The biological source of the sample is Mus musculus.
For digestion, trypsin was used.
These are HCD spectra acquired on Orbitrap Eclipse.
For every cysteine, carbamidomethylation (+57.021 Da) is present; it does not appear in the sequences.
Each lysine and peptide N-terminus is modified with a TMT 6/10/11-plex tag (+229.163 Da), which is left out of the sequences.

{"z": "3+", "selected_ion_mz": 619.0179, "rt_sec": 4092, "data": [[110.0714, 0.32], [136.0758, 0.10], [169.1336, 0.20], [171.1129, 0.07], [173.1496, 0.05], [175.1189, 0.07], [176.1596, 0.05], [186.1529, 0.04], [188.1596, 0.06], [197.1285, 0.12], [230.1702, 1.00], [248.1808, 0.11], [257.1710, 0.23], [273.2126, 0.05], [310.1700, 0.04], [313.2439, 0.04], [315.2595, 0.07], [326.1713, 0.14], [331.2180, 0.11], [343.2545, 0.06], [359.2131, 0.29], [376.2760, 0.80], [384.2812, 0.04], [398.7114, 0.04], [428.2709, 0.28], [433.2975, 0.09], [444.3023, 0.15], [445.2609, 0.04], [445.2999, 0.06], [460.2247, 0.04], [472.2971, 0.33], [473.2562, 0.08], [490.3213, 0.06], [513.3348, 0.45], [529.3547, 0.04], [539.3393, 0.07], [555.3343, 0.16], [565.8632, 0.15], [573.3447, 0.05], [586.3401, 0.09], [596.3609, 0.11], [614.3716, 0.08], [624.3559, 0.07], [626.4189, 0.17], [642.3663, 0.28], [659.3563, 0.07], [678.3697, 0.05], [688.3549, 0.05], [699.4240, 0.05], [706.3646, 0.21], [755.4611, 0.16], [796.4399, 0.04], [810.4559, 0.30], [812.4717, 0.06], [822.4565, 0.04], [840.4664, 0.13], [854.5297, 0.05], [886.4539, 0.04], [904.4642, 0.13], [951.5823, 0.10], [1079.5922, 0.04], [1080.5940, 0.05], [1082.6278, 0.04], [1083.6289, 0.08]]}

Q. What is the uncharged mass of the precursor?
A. 1854.032 Da, i.e. (m/z − 1.00728) × 3.

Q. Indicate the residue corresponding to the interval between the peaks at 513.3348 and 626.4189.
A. The separation is 113.0841, consistent with leucine or isoleucine (L/I) at residue mass 113.0841.

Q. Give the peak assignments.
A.
110.0714	imm(H)
169.1336	PV-CO internal
197.1285	PV internal
230.1702	whole tag
257.1710	y2^2+
326.1713	PVE internal
331.2180	a1
359.2131	b1
376.2760	y1
444.3023	a2
472.2971	b2
513.3348	y2
555.3343	b3-CH4SO
626.4189	y3
642.3663	b4-CH4SO
678.3697	a4
688.3549	b4-H2O
706.3646	b4
755.4611	y4
840.4664	b6-CH4SO
854.5297	y5
886.4539	b6-H2O
904.4642	b6
951.5823	y6

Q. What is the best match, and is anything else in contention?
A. {"EIM[Oxidation]SPTPVELHK": "confident, 99%"}

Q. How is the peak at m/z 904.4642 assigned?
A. m/z 904.4642 corresponds to b6, i.e. the first 6 residues (EIMSPT), charge 1+.

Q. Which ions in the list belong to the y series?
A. y1, y2, y3, y4, y5 and y6.